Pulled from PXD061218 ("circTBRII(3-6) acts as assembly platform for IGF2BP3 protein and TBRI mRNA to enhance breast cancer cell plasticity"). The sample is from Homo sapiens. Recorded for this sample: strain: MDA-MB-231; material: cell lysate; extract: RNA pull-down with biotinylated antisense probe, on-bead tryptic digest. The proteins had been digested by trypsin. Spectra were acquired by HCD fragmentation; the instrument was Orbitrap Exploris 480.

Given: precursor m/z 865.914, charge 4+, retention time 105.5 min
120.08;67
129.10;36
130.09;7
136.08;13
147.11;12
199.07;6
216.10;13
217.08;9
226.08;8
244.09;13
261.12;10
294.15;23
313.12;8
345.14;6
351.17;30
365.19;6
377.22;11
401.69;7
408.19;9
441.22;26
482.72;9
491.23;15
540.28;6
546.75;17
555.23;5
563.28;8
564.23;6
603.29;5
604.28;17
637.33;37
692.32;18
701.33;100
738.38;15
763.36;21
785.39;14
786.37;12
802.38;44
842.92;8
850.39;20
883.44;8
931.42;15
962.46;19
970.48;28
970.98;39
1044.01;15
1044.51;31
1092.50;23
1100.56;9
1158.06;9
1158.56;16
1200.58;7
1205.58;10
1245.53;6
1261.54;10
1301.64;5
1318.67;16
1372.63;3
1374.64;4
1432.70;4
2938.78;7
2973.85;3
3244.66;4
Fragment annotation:
- 120.08: immonium F
- 129.10: y1-H2O
- 130.09: y1-NH3
- 136.08: immonium Y
- 147.11: y1
- 199.07: int. DT-H2O
- 216.10: int. TN
- 217.08: int. DT
- 226.08: int. NE-H2O
- 244.09: int. NE
- 261.12: int. PY
- 294.15: y2
- 345.14: int. TNE
- 351.17: y5^2+
- 365.19: int. INH
- 377.22: y3-CH4SO
- 401.69: y6^2+
- 408.19: int. PYF
- 441.22: y3
- 482.72: b9^2+
- 540.28: y4-CH4SO
- 546.75: b10^2+
- 555.23: int. PYFM(+15.99)
- 563.28: b5
- 603.29: b11^2+
- 604.28: y4
- 637.33: y5-CH4SO
- 692.32: b6
- 701.33: y5
- 738.38: y6-CH4SO
- 763.36: b7
- 785.39: b14^2+
- 802.38: y6
- 850.39: b8
- 931.42: y7
- 970.48: b17^2+
- 970.98: b17^2+ isotope
- 1044.01: b18^2+
- 1044.51: b18^2+ isotope
- 1092.50: b10
- 1100.56: b19^2+
- 1158.06: b20^2+
- 1158.56: b20^2+ isotope
- 1205.58: b11
- 1261.54: y10
- 1301.64: b12-NH3
- 1318.67: b12
- 1432.70: b13
Best hit: KASFEEASNQLINHIEQFLDTNETPYFM(+15.99)K, firm
PTMs: oxidation on M28
Matched intensity: 89%
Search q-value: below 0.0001
Protein's organism: Homo sapiens
Stretches of unproven order: K1-E5, I15-Q17, T21-N22